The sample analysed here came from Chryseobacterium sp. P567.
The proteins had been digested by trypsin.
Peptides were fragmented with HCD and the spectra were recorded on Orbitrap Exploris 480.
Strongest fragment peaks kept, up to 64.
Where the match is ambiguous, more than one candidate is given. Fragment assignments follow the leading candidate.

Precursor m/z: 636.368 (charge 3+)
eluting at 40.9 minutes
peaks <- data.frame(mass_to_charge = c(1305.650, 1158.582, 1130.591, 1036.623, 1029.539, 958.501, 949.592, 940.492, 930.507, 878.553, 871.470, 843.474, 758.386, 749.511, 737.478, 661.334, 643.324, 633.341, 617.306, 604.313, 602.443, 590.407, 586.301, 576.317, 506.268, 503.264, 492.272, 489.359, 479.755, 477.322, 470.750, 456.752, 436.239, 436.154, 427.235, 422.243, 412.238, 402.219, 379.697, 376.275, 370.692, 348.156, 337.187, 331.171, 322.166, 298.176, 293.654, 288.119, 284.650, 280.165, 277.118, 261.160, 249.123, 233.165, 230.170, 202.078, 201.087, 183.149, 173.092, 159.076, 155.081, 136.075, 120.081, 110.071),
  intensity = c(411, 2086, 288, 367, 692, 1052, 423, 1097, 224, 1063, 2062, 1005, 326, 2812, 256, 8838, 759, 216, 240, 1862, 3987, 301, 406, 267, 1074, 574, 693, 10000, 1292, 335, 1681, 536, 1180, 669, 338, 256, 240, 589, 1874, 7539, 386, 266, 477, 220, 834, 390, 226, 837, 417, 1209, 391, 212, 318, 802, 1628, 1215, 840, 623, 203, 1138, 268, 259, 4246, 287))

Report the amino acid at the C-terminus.
Lysine [K].

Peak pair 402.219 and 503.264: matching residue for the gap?
The gap equals 101.045 and corresponds to threonine (T), which has a residue mass of 101.048.

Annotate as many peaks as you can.
y1 +K[TMT6plex]	376.275
y2 +L	489.359
y3 +I	602.443
y4 +F	749.511
y5 +E	878.553
y6 +A	949.592
y7 +S	1036.623
b2 +[TMT6plex]-GD	402.219
b3 +T	503.264
b4 +T	604.313
b5 +G	661.334
b6 +P	758.386
b7 +L	871.470
b8 +S	958.501
b9 +A	1029.539
b10 +E	1158.582
b11 +F	1305.650
b4-H2O	586.301
b5-H2O	643.324
b8-H2O	940.492
a4	576.317
a5	633.341
a7	843.474
a8	930.507
a10	1130.591
GP internal	155.081
TG internal	159.076
AE-CO internal	173.092
AE internal	201.087
FI-CO internal	233.165
EF-CO internal	249.123
FI internal	261.160
EF internal	277.118
PLS-H2O internal	280.165
SAE internal	288.119
PLS internal	298.176
AEF internal	348.156
Imm-F	120.081
tag ion	230.170

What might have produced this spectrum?
[TMT6plex]-GDTTGPLSAEFILK[TMT6plex], 0.99

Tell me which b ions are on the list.
b2, b3, b4, b5, b6, b7, b8, b9, b10 and b11.

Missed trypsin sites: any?
None were missed.

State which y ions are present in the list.
y1, y2, y3, y4, y5, y6 and y7.

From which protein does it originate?
Cyanophycin synthetase (cphA, A0AAD1DVC7, Chryseobacterium indologenes), residues 529 to 542; number of other genes with the same peptide: 2.